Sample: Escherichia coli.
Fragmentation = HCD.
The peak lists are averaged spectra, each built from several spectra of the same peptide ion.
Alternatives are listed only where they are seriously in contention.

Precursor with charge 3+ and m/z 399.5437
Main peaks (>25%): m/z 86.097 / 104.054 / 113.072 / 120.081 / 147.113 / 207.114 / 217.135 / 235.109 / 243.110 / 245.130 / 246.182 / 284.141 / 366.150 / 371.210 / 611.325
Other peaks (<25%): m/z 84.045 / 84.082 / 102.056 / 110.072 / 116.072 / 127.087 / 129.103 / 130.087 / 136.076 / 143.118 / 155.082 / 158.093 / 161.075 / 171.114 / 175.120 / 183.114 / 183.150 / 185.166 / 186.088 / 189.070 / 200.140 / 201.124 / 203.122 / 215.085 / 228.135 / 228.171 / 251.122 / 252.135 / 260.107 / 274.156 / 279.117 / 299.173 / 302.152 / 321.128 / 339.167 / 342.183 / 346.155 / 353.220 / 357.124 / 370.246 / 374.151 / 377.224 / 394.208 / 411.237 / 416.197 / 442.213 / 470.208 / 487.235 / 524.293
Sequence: GMINAVSFMVK
Estimated confidence: confident, 99%
Not ruled out: none
Mods: none
Formula: C53H89N13O14S2
Cleavages seen: 9 of 10
Protein: Large ribosomal subunit protein uL30 (rpmD, P0AG51)
Protein's organism: Escherichia coli
Residues whose order the peaks leave open: G1-M2
Peak labels: y1 +K (147.11), y2 +V (246.18), y3 +M (377.22), y4 +F (524.29), y5 +S (611.33), b2 +GM (189.07), b3 +I (302.15), b4 +N (416.20), b5 +A (487.24), y1-18 (129.10), y1-17 (130.09), y2-18 (228.17), b3-18 (284.14), b5-17 (470.21), a2 (161.08), a3 (274.16), AV-28 internal (143.12), NA-28 internal (158.09), AV internal (171.11), NA internal (186.09), IN-28 internal (200.14), SF-28 internal (207.11), MI-28 internal (217.14), IN internal (228.14), SF internal (235.11), MI internal (245.13), FM-28 internal (251.12), FM internal (279.12), INA internal (299.17), SFM internal (366.15), immonium K-17 (84.08), immonium L/I (86.10), immonium M (104.05), immonium F (120.08)